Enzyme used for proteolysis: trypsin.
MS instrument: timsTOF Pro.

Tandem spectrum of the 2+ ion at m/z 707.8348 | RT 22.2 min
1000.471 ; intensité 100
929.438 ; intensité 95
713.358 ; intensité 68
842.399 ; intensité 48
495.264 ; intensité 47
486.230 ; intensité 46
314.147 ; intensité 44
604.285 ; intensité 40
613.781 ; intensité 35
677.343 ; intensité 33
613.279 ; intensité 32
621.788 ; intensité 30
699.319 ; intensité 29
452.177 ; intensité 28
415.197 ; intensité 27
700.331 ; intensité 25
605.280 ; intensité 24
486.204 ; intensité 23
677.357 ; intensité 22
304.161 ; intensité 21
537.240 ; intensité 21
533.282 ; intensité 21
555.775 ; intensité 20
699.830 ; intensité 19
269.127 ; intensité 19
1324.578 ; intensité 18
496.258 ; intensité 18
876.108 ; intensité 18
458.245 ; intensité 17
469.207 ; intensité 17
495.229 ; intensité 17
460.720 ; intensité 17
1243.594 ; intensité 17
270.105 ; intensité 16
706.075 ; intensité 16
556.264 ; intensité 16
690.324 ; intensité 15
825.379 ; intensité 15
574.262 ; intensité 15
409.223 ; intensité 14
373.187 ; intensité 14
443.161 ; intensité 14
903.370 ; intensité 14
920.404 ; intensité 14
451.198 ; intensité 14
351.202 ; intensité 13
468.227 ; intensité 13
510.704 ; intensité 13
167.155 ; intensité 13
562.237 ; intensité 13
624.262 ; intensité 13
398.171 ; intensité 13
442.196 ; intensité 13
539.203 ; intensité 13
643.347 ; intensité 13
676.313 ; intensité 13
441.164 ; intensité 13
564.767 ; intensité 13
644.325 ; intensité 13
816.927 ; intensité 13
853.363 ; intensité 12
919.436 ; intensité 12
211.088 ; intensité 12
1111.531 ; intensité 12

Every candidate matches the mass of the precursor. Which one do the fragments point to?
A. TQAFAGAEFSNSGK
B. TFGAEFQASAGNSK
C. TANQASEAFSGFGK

Chosen: C (TANQASEAFSGFGK).

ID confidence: 99%
What each peak is: 269.13 = b3-H2O | 270.11 = b3-NH3 | 314.15 = ANQ internal | 351.20 = y3 | 398.17 = b4-NH3 | 415.20 = b4 | 468.23 = b5-H2O | 469.21 = b5-NH3 | 486.23 = b5 | 495.26 = y5 | 556.26 = y11-NH3++ | 564.77 = y11++ | 613.28 = y12-NH3++ | 613.78 = y12-NH3++ 13C | 621.79 = y12++ | 699.32 = p-NH3++ | 713.36 = y7 | 825.38 = y8-NH3 | 842.40 = y8 | 903.37 = b9-NH3 | 920.40 = b9 | 929.44 = y9 | 1000.47 = y10